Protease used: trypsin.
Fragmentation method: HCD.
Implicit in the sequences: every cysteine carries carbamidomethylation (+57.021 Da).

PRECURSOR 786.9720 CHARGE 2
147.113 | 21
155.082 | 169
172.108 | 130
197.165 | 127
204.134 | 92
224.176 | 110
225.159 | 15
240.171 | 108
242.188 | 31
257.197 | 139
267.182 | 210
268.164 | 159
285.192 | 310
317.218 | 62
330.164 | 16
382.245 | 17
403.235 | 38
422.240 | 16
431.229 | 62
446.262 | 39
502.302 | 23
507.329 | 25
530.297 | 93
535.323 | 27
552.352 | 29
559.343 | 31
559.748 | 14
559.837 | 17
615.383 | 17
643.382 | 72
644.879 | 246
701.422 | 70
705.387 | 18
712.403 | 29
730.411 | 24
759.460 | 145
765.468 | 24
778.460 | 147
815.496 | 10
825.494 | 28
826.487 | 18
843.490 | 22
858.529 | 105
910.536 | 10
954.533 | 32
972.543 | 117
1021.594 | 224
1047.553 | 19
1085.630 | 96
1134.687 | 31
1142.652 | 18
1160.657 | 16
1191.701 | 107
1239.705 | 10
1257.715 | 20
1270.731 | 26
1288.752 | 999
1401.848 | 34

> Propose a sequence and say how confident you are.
{"[Carbamyl]-KIPGIYVLSLEIGK": "99%"}

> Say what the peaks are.
147.113 -> y1, 155.082 -> internal PG, 172.108 -> b1, 204.134 -> y2, 257.197 -> a2, 267.182 -> b2-H2O, 268.164 -> b2-NH3, 285.192 -> b2, 317.218 -> y3, 330.164 -> internal SLE, 382.245 -> b3, 422.240 -> b4-NH3, 431.229 -> internal PGIY, 446.262 -> y4, 530.297 -> internal PGIYV, 535.323 -> b5-NH3, 552.352 -> b5, 559.343 -> y5, 643.382 -> internal PGIYVL, 644.879 -> y12++, 701.422 -> y13++, 759.460 -> y7, 778.460 -> parent-NH3++, 858.529 -> y8, 910.536 -> b8-NH3, 1021.594 -> y9, 1134.687 -> y10, 1191.701 -> y11, 1239.705 -> b11-NH3, 1270.731 -> y12-H2O, 1288.752 -> y12, 1401.848 -> y13